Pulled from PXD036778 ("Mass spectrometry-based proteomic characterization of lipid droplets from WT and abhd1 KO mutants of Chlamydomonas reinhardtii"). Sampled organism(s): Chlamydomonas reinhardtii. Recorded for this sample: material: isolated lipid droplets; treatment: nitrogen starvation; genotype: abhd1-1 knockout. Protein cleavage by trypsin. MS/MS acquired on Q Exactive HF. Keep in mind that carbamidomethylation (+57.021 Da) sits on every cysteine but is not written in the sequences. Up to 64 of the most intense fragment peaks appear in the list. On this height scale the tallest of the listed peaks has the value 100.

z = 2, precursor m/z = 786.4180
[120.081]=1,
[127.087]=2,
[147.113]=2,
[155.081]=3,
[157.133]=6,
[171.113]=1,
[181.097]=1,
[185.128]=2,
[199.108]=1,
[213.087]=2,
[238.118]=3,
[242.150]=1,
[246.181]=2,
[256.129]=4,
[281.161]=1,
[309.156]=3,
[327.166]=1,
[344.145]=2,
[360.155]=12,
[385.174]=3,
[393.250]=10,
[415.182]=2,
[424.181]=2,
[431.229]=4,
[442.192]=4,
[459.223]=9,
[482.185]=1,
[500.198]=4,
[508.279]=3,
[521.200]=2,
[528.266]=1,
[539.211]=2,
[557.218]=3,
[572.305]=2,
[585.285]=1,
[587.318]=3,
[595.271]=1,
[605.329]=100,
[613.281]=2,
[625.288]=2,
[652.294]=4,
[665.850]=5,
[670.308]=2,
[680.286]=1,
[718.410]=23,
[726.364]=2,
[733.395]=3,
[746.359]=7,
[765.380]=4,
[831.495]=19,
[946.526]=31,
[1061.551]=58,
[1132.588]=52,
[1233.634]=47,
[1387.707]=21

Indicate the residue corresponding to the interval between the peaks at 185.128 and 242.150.
Between the peaks lies a gap of 57.022, matching glycine (G), for which the residue mass is 57.021.

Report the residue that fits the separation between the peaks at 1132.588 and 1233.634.
The match is threonine (T): gap 101.046, residue mass 101.048.

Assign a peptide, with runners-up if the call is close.
AIGPTADDLLPDFVK
Chance of being right: 0.99

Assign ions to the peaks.
imm. F 120.081; GP-28 internal 127.087; y1 147.113; GP internal 155.081; a2 157.133; IG internal 171.113; PT-18 internal 181.097; b2 185.128; PT internal 199.108; PD internal 213.087; GPT-18 internal 238.118; b3 242.150; y2 246.181; GPT internal 256.129; GPTA internal 327.166; DDL internal 344.145; PDF internal 360.155; PTAD internal 385.174; y3 393.250; ADDL internal 415.182; PDFV internal 459.223; PTADD internal 500.198; y4 508.279; y5-18 587.318; y5 605.329; PTADDL internal 613.281; y12^2 665.850; y6 718.410; y7 831.495; y8 946.526; y9 1061.551; y10 1132.588; y11 1233.634; y13 1387.707

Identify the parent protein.
Chitin-binding type-2 domain-containing protein (CHLRE_08g363100v5, A0A2K3DGN6), residues 429 to 443; it is shared, with other genes numbering 1.